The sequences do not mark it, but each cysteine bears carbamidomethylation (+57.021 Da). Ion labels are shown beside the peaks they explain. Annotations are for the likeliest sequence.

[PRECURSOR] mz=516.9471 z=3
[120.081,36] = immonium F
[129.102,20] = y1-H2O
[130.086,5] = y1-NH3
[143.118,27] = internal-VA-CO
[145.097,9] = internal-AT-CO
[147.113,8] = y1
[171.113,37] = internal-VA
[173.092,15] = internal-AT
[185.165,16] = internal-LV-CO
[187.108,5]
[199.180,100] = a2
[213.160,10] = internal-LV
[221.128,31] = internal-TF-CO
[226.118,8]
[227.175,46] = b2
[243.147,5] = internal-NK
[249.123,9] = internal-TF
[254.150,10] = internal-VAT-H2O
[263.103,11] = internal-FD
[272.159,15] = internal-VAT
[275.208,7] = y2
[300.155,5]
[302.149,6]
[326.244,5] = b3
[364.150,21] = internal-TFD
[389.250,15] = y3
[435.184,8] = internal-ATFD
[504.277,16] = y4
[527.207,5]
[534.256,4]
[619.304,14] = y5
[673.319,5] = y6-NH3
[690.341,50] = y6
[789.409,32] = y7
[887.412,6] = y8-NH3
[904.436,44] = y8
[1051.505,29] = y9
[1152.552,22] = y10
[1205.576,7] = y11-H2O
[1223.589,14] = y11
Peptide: LLVATFDVADDNKK
Conf.: 0.99
Modified residues: none
Formula: C69H113N17O23
Precursor mass error: -0.0 ppm
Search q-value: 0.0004
Order not shown by the fragments: none

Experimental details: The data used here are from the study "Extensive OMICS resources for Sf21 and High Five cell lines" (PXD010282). Species in the dataset: Spodoptera frugiperda and Trichoplusia ni. Sample details: strain: Sf21; material: cells; extract: tryptic peptides, high pH reversed-phase prefractionated; method: MaxQuant Andromeda peak list, HCD FTMS. Protein cleavage by trypsin. Fragment m/z values are singly charged equivalents where a charge could be assigned, and as recorded otherwise.